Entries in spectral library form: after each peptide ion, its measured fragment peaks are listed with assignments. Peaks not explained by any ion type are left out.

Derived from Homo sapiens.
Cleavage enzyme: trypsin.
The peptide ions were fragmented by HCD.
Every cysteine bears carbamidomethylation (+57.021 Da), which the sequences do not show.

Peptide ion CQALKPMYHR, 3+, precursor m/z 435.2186
101.072 18 immonium Q
104.053 25 immonium M
110.072 156 immonium H
133.043 293 a1+
136.076 53 immonium Y
156.593 14 y2++
157.134 57 AL-CO internal
158.093 12 y1-NH3+
175.119 205 y1+
185.129 18 AL internal
200.103 15 QA internal
201.106 49 PM-CO internal
229.101 30 PM internal
242.186 69 LK internal
271.086 35 b2-H2O+
272.070 96 b2-NH3+
289.096 190 b2+
312.178 103 y2+
342.123 26 b3-H2O+
343.107 57 b3-NH3+
349.687 11 b6++
352.171 300 y5++
360.134 213 b3+
407.705 31 y6-NH3++
416.218 190 y6++
429.215 127 precursor-H2O+++
445.223 18 a4+
455.207 26 b4-H2O+
456.192 17 b4-NH3+
472.761 43 y7++
473.218 37 b4+
475.242 252 y3+
508.280 250 y8++
563.795 237 y9-NH3++
572.309 51 y9++
583.297 30 b5-H2O+
606.282 182 y4+
686.308 26 y5-NH3+
703.335 999 y5+
831.430 51 y6+
944.515 16 y7+
Confidence: 99%

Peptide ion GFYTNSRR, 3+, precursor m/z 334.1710
112.087 32 immonium R-NH3
120.081 520 immonium F
136.076 221 immonium Y
175.119 99 y1+
177.102 442 a2+
205.097 32 b2+
237.124 39 YT-CO internal
265.118 18 YT internal
266.651 19 y4++
308.171 15 y5-H2O++
317.175 141 y5++
389.701 68 y6-H2O++
390.193 35 y6-NH3++
398.707 999 y6++
401.226 18 y3-NH3+
472.242 11 y7++
515.269 63 y4-NH3+
532.296 21 y4+
616.317 50 y5-NH3+
633.342 14 y5+
Confidence: 99%

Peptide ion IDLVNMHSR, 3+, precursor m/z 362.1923
110.072 202 immonium H
175.120 89 y1+
201.124 560 a2+
229.120 650 b2+
262.152 70 y2+
322.652 200 y5++
328.187 57 DLV internal
372.186 519 y6++
399.215 94 y3+
428.730 420 y7++
477.729 85 y8-NH3++
486.240 764 y8++
530.249 73 y4+
644.295 999 y5+
743.369 266 y6+
Confidence: 99%